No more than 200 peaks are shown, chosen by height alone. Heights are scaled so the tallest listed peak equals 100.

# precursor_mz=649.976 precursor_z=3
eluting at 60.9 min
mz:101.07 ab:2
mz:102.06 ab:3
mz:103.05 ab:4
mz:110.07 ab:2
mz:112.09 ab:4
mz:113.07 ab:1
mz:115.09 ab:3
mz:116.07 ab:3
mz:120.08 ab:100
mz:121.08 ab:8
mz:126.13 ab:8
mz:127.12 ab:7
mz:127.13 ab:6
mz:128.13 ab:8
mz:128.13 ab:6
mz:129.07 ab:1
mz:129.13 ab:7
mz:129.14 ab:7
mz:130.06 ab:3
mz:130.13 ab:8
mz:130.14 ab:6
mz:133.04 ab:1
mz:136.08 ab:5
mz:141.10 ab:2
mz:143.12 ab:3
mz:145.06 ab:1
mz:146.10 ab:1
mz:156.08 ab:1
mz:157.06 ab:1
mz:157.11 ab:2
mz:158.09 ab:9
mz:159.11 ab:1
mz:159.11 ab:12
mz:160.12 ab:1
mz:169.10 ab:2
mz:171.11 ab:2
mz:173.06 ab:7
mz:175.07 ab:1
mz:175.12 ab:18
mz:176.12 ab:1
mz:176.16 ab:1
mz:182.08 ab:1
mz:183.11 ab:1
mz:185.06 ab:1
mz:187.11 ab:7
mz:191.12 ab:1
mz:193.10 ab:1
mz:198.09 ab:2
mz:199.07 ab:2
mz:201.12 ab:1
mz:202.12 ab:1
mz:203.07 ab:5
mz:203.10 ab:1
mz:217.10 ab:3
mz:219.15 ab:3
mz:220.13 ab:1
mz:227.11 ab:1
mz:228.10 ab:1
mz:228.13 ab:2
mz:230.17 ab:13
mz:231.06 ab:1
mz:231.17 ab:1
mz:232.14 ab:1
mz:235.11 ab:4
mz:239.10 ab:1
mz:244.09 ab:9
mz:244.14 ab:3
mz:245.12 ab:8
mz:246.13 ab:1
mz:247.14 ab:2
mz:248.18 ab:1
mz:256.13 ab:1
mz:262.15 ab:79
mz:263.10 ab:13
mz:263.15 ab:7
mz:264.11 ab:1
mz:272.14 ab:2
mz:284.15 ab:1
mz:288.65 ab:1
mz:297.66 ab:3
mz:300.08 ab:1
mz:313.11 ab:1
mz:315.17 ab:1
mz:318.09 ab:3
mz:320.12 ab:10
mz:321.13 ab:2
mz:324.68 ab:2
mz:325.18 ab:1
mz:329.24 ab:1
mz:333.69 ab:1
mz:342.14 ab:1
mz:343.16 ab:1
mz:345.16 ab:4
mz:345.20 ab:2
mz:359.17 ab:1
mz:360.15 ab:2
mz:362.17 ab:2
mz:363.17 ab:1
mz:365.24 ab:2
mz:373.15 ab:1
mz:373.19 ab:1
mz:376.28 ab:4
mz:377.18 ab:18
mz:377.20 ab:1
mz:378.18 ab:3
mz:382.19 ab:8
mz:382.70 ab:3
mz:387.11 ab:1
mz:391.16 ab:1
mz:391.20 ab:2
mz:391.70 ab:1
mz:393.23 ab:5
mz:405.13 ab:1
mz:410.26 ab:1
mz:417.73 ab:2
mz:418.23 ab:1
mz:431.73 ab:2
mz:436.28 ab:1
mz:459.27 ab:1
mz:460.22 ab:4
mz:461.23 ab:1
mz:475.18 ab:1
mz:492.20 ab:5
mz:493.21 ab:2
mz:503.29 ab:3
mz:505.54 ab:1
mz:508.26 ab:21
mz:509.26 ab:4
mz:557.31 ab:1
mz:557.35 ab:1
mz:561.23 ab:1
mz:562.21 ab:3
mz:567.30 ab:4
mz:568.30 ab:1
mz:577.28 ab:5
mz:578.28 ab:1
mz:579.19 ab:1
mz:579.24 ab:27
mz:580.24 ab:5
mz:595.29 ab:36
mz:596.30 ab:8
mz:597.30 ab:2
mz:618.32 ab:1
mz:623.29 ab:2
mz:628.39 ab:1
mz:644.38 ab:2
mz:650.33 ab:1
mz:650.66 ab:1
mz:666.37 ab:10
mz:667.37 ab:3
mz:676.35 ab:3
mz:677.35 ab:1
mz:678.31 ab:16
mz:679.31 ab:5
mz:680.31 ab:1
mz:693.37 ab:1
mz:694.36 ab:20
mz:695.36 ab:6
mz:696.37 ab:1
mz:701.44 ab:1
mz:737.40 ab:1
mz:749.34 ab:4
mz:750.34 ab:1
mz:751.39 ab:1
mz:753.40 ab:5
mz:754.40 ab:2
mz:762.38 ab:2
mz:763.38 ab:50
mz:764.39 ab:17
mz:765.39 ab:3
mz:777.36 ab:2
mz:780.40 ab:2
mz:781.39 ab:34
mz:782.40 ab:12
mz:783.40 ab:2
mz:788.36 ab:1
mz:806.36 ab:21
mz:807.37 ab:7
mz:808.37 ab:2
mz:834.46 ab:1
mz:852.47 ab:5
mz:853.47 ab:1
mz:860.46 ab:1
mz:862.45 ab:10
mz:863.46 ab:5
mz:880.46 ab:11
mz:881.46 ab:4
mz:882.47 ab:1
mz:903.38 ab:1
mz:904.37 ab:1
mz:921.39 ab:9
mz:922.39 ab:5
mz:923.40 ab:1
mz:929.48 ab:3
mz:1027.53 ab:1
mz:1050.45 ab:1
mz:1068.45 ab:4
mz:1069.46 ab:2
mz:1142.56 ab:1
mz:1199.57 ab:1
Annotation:
- 175.12: y1
- 262.15: y2
- 377.18: y3
- 492.20: y4
- 579.24: y5
- 678.31: y6
- 749.34: y7
- 806.36: y8
- 921.39: y9
- 1068.45: y10
- 393.23: b1
- 508.26: b2
- 595.29: b3
- 694.36: b4
- 781.39: b5
- 880.46: b6
- 1027.53: b7
- 1142.56: b8
- 1199.57: b9
- 157.11: y1-18
- 158.09: y1-17
- 244.14: y2-18
- 245.12: y2-17
- 359.17: y3-18
- 360.15: y3-17
- 475.18: y4-17
- 561.23: y5-18
- 562.21: y5-17
- 788.36: y8-18
- 903.38: y9-18
- 1050.45: y10-18
- 577.28: b3-18
- 676.35: b4-18
- 763.38: b5-18
- 862.45: b6-18
- 365.24: a1
- 567.30: a3
- 666.37: a4
- 753.40: a5
- 852.47: a6
- 101.07: GA-28 internal
- 129.07: GA internal
- 143.12: AV-28 internal
- 145.06: N(deam)G-28 internal
- 159.11: SV-28 internal
- 169.10: SV-18 internal
- 171.11: AV internal
- 173.06: N(deam)G internal
- 175.07: DS-28 internal
- 185.06: DS-18 internal
- 187.11: SV internal
- 203.07: DS internal
- 219.15: VF-28 internal
- 228.13: GAV internal
- 231.06: DD internal
- 235.11: FN(deam)-28 internal
- 244.09: N(deam)GA internal
- 247.14: VF internal
- 263.10: FN(deam) internal
- 300.08: SDD-18 internal
- 315.17: GAVS internal
- 318.09: SDD internal
- 320.12: FN(deam)G internal
- 343.16: N(deam)GAV internal
- 362.17: VFN(deam) internal
- 391.16: FN(deam)GA internal
- 405.13: SDDS internal
- 112.09: R-17 immonium
- 120.08: F immonium
- 136.08: Y immonium
- 230.17: whole tag
- 126.13: reporter ion
- 127.12: reporter ion
- 127.13: reporter ion
- 128.13: reporter ion
- 128.13: reporter ion
- 129.13: reporter ion
- 129.14: reporter ion
- 130.13: reporter ion
- 130.14: reporter ion
- 121.08: F immonium isotope
- 160.12: SV-28 internal isotope
- 176.12: y1 isotope
- 231.17: whole tag isotope
- 246.13: y2-17 isotope
- 263.15: y2 isotope
- 264.11: FN(deam) internal isotope
- 321.13: FN(deam)G internal isotope
- 378.18: y3 isotope
- 493.21: y4 isotope
- 509.26: b2 isotope
- 568.30: a3 isotope
- 578.28: b3-18 isotope
- 580.24: y5 isotope
- 596.30: b3 isotope
- 597.30: b3 2nd isotope
- 667.37: a4 isotope
- 677.35: b4-18 isotope
- 679.31: y6 isotope
- 680.31: y6 2nd isotope
- 695.36: b4 isotope
- 696.37: b4 2nd isotope
- 750.34: y7 isotope
- 754.40: a5 isotope
- 764.39: b5-18 isotope
- 765.39: b5-18 2nd isotope
- 782.40: b5 isotope
- 783.40: b5 2nd isotope
- 807.37: y8 isotope
- 808.37: y8 2nd isotope
- 853.47: a6 isotope
- 863.46: b6-18 isotope
- 881.46: b6 isotope
- 882.47: b6 2nd isotope
- 922.39: y9 isotope
- 923.40: y9 2nd isotope
- 1069.46: y10 isotope
Best candidate: (tmt)-YDSVSVFN(deam)GAVSDDSR (confidence 99%)
Monoisotopic mass: 1946.9061 Da
Matched intensity: 87%
Bond coverage: 15 of 15
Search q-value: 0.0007
From protein: Procollagen C-endopeptidase enhancer 1 (PCOLCE, Q15113)
Location: 215-230

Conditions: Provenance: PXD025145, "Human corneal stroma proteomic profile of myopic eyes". Organism: Homo sapiens. Cross-sectional case-control study comparing the corneal stroma proteome of eyes with low versus high myopia, using lenticules removed during small incision lenticule extraction surgery. Nine eyes per group were pooled into three mixtures per group, labelled with TMT and analysed together in one multiplex split into fractions; key proteins were validated by PRM. Lenticule stroma pooled, SDT lysis, FASP trypsin digestion, TMT labelling (6 channels), high-pH reversed-phase fractionation; nano-LC C18, Q Exactive positive mode, data-dependent top-10 HCD. Conditions of this sample: run type: fraction series; material: corneal stroma tissue (surgical lenticule); clinical group: myopia; tmt channels: low myopia (3 pools) and high myopia (3 pools); fraction: fraction 2. Cleaved with trypsin. Tandem mass spectra were obtained on Q Exactive by means of HCD fragmentation.